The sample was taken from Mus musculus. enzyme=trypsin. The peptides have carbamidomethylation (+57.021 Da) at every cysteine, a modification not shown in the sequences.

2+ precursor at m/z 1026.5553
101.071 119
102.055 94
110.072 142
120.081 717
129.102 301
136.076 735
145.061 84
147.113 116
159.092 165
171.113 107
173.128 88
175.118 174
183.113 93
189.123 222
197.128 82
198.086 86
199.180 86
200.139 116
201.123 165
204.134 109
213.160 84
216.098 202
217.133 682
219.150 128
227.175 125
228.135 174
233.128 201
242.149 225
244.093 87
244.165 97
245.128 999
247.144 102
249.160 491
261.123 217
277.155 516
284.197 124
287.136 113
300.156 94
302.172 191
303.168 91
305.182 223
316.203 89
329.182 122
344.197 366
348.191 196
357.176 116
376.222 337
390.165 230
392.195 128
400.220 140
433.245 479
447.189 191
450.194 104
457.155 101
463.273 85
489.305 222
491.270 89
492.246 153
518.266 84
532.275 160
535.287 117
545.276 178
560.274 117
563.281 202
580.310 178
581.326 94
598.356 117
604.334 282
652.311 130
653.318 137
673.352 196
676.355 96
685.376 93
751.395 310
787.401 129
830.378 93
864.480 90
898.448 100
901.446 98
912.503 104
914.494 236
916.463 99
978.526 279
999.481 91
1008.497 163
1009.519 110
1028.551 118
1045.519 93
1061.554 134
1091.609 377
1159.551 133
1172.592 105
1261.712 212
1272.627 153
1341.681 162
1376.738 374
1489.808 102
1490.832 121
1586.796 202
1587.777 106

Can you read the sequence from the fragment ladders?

The uncharged mass of the precursor at m/z 1026.5553 (2+) is 2051.096 Da.

Take water plus a proton (19.018) as the start and read the y series from the C-terminus:
y1 147.113: +128.095 = K
y2 204.134: +57.021 = G
y3 305.182: +101.048 = T
y4 376.222: +71.040 = A
y5 489.305: +113.083 = L/I
y6 604.334: +115.029 = D
y7 751.395: +147.061 = F
y8 864.480: +113.085 = L/I
y9 978.526: +114.046 = N
y10 1091.609: +113.083 = L/I
y12 1261.712: +170.103 = perhaps A + V, or G + L/I (order unknown)
y13 1376.738: +115.026 = D
y14 1489.808: +113.070 = L/I
Interval from the last y ion to the full peptide (MH+): 562.30 = an unresolved gap

b-ion series, N-terminus onward, starting at 1.007 (a proton):
b2 277.155: +276.148 = perhaps L/I + Y (order unknown)
b3 348.191: +71.036 = A
b5 492.246: +144.055 = perhaps G + S (order unknown)
b6 563.281: +71.035 = A

So far the sequence reads [276.148]A[144.055]ALD[170.103]LNLFDLATGK, with masses in place of the unread parts. Leu and Ile weigh the same, so both are written L.

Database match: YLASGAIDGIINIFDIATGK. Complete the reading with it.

YL accounts for the 276.148 gap (calc. 276.147).
SG accounts for the 144.055 gap (calc. 144.053).
GI accounts for the 170.103 gap (calc. 170.106).
Its calculated mass is 2051.094 Da, and the precursor gives 2051.096.

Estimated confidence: 99%
Fragment annotation: 120.081: Imm-F, 129.102: y1-H2O, 136.076: Imm-Y, 147.113: y1, 198.086: int. ASG-H2O, 204.134: y2, 216.098: int. ASG, 242.149: int. GAI, 249.160: a2, 277.155: b2, 284.197: int. GII, 287.136: int. ASGA, 300.156: int. AID, 305.182: y3, 329.182: int. LASG, 348.191: b3, 357.176: int. GAID, 376.222: y4, 489.305: y5, 492.246: b5, 535.287: a6, 545.276: b6-H2O, 563.281: b6, 604.334: y6, 751.395: y7, 864.480: y8, 978.526: y9, 1091.609: y10, 1261.712: y12, 1376.738: y13, 1489.808: y14
Apparently also in the isolation window: EEDTSLKLENLSLNPYEGLLLQFPFVA, charge 3, m/z 1027.20; its peaks: 189.123: y2, 433.245: y4, 580.310: y5, 916.463: b8, 1159.551: b10, 1272.627: b11, 1586.796: b14